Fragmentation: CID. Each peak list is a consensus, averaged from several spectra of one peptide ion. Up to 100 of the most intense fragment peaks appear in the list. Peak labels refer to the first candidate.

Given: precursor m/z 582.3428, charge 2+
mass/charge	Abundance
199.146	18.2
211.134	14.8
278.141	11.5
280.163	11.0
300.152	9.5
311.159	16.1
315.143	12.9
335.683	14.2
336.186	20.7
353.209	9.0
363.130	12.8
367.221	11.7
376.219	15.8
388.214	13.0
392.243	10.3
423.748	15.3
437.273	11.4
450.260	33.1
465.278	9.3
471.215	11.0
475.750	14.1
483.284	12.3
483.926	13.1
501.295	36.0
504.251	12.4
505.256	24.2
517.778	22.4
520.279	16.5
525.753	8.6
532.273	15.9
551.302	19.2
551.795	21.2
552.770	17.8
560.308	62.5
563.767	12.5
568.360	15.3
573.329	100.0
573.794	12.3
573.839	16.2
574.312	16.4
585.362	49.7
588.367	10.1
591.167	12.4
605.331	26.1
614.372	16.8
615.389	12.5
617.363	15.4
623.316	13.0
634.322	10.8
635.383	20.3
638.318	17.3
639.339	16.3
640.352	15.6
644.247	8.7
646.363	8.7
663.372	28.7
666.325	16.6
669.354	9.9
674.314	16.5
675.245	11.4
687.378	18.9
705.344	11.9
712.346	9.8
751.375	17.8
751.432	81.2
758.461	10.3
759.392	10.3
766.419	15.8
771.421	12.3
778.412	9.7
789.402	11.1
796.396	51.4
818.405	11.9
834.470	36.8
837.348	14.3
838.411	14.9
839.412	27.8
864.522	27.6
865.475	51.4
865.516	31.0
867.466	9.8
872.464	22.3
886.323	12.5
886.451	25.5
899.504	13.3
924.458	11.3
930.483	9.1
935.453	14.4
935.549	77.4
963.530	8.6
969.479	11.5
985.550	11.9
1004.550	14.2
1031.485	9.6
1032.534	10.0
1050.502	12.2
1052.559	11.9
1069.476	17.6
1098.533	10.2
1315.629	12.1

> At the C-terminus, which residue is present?
Lysine, i.e. K.

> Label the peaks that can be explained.
388.214: y4 | 501.295: y5 | 614.372: y6 | 751.432: y7 | 376.219: y7^2+ | 864.522: y8 | 935.549: y9 | 300.152: b3 | 663.372: b6 | 483.284: y5-H2O | 367.221: y7-H2O^2+ | 423.748: y8-H2O^2+ | 532.273: b5-H2O | 758.461: b7-H2O | 635.383: a6 | 573.329: prec-H2O^2+ | 573.839: prec-H2O^2+ 13C

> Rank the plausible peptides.
EVALHLIGPSK - 99%